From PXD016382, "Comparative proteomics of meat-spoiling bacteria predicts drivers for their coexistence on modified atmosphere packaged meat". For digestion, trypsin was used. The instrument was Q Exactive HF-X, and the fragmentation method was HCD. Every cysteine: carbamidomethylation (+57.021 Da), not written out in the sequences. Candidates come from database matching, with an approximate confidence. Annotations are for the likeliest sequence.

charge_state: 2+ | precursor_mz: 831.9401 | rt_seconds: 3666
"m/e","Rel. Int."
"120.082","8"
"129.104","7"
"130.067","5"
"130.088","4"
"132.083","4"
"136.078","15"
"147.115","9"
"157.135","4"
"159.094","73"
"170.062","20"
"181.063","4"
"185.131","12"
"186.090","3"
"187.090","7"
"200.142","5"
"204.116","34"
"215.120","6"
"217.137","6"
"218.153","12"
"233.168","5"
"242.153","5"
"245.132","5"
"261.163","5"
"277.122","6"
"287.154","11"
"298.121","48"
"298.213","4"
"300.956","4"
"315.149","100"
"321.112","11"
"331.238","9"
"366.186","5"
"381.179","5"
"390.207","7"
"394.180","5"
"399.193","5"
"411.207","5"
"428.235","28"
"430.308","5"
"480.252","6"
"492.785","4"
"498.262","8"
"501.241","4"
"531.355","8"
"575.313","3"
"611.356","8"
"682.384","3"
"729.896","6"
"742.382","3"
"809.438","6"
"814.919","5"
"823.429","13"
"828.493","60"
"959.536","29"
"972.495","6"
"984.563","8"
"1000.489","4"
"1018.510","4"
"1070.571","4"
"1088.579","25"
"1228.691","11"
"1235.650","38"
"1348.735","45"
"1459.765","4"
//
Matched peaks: {"immonium F": 120.08, "y1-H2O": 129.10, "y1-NH3": 130.09, "y1": 147.12, "internal IA-CO": 157.14, "immonium W": 159.09, "internal IA": 185.13, "y2-H2O": 200.14, "y2": 218.15, "internal LF-CO": 233.17, "internal QL": 242.15, "internal LF": 261.16, "internal FE": 277.12, "a2": 287.15, "b2-NH3": 298.12, "b2": 315.15, "y3": 331.24, "internal LFE": 390.21, "internal PAET": 399.19, "b3-NH3": 411.21, "b3": 428.24, "y4": 430.31, "internal PAETV": 498.26, "y5": 531.36, "y13-H2O++": 729.90, "precursor-NH3++": 823.43, "y8": 828.49, "y9": 959.54, "y10-H2O": 1070.57, "y10": 1088.58, "y11": 1235.65, "y12": 1348.74, "y13-NH3": 1459.77}
Candidates:
* WQLFEMPAETVIAK (99%)
Molecular formula: C78H119N17O21S
Theoretical neutral mass: 1661.8487 Da
Explained intensity: 74%
Cleavages seen: 10 of 13
Protein: Acetate kinase (ackA, A0AAW9K028)
Residues: 16-29
Taxon: Carnobacterium maltaromaticum
Observed mass: 1661.866 Da
Residues whose order the peaks leave open: W1-Q2, P7-E9